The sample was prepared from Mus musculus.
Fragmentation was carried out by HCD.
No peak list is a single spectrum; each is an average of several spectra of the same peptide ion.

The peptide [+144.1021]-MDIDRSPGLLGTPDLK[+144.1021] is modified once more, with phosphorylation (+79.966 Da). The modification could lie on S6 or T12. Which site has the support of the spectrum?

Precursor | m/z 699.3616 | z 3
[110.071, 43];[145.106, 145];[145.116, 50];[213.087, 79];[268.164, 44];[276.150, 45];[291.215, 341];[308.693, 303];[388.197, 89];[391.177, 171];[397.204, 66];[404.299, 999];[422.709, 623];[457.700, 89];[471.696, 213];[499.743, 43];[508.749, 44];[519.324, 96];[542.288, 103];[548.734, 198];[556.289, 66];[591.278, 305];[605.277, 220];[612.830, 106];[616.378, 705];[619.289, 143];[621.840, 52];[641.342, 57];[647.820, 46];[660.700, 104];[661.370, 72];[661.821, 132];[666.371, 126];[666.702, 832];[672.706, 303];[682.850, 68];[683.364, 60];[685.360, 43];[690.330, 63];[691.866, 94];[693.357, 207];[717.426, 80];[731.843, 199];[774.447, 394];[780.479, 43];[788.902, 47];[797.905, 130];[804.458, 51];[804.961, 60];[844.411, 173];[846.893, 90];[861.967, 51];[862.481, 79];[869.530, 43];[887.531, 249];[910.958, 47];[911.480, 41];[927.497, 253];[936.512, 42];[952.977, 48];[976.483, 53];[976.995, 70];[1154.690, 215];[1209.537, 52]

Answer: S6 ([+144.1021]-MDIDRS[+79.9663]PGLLGTPDLK[+144.1021]). Fits S6, not T12: b_9++ at 605.277, y_6 at 774.447 and y_7 at 887.531.

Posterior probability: 0.99
Interpreted peaks:
291.215: y_1
404.299: y_2
519.324: y_3
616.378: y_4
308.693: y_4++
717.426: y_5
774.447: y_6
887.531: y_7
1154.690: y_10
910.958: y_15++
276.150: b_1
391.177: b_2
619.289: b_4
388.197: b_5++
471.696: b_6++
548.734: b_8++
1209.537: b_9
605.277: b_9++
661.821: b_10++
690.330: b_11++
846.893: b_14++
804.458: y_14-H3PO4++
844.411: b_6-H3PO4
422.709: b_6-H3PO4++
499.743: b_8-H3PO4++
556.289: b_9-H3PO4++
612.830: b_10-H3PO4++
641.342: b_11-H3PO4++
691.866: b_12-H3PO4++
731.843: b_12-H2O++
797.905: b_14-H3PO4++
666.702: precursor-H3PO4+++
693.357: precursor-H2O+++
213.087: internal PD
268.164: internal PGL
145.106: whole tag
804.961: y_14-H3PO4++ iso1